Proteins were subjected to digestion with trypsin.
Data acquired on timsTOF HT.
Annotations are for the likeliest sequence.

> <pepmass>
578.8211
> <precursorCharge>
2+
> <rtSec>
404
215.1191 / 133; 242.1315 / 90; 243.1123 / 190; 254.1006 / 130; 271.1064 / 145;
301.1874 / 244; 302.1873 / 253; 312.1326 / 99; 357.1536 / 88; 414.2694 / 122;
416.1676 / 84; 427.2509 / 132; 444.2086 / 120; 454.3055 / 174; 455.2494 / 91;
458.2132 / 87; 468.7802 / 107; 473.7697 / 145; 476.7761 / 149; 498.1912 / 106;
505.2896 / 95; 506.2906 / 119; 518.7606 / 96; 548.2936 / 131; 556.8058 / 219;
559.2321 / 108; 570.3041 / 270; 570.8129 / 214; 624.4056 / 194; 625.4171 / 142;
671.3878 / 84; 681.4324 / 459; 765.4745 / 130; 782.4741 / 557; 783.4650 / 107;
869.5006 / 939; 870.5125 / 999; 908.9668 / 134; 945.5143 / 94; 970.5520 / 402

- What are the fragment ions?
  y9 869.5006, y8 782.4741, y7 681.4324, y10 970.5520, prec-NH3++ 570.3041, y3 301.1874, y6 624.4056, y10-H2O++ 476.7761, y4 414.2694, b3-H2O 357.1536

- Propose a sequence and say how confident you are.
  WTSTGPLIGPK (prob. 99%)

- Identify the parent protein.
  Alpha-L-arabinofuranosidase (CHGG_03608, Q2H846), residues 46 to 56.

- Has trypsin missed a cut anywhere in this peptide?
  Count: 0.

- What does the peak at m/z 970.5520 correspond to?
  Ion y10 is the peak at m/z 970.5520: the last 10 residues (TSTGPLIGPK), charge 1+.

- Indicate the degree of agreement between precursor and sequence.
  The calculated value is m/z 578.8217, and the resulting error is -1.0 ppm.